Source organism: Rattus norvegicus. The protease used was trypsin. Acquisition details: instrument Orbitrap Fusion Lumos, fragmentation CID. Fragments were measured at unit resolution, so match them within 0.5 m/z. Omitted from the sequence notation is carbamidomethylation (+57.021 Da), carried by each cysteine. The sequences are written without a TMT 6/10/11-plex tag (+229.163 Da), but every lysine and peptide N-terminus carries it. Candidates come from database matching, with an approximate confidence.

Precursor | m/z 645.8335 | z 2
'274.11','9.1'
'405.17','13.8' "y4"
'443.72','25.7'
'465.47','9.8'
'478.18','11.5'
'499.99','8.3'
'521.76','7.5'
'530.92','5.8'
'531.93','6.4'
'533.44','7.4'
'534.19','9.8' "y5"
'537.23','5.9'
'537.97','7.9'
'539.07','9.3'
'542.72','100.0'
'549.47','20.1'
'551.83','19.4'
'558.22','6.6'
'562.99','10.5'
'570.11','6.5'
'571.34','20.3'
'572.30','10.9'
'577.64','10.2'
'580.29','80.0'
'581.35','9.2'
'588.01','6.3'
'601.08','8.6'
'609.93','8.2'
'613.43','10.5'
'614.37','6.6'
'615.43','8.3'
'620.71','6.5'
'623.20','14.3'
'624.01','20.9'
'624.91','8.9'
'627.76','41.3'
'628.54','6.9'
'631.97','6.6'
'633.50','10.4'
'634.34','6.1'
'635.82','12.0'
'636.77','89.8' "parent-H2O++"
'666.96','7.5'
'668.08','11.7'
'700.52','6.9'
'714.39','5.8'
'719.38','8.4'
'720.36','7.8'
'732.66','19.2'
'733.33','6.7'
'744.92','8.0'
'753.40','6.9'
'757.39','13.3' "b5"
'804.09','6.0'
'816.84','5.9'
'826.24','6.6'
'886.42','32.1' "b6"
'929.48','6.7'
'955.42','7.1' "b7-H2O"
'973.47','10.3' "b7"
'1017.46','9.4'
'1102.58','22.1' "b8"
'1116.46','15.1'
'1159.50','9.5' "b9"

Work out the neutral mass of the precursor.
Using (m/z − 1.00728) × 2, the mass is 1289.652 Da.

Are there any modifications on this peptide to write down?
Nope.

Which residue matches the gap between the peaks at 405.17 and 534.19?
The spacing of 129.02 matches glutamate (E), whose residue mass is 129.04.

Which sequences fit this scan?
VAEDLESEGL
Est. probability: 99%
Other possibilities: none